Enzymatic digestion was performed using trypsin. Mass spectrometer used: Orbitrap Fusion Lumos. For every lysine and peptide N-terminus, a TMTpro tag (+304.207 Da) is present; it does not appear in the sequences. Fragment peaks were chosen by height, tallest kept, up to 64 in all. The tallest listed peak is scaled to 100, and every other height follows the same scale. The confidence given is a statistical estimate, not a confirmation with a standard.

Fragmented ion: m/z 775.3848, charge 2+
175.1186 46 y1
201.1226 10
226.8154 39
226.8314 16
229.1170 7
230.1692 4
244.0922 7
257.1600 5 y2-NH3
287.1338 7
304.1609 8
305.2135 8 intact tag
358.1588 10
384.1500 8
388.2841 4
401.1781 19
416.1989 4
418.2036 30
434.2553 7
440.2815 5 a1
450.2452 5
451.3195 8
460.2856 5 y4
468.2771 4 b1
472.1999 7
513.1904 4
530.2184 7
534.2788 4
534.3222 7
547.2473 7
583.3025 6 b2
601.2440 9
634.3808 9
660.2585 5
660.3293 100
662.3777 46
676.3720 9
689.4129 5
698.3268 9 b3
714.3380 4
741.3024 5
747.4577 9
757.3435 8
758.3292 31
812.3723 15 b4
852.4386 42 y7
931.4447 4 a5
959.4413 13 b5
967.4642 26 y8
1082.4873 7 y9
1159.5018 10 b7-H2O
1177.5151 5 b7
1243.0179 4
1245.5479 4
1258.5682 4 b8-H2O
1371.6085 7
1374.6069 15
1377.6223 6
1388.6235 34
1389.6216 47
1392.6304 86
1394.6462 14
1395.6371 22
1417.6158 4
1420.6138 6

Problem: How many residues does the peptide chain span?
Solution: 10 residues.

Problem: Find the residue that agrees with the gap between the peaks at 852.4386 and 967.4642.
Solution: Gap 115.0256: aspartate (D), residue mass 115.0269.

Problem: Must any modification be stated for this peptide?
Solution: Negative.

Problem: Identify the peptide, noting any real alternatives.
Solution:
  YDDNFMSVVR [high]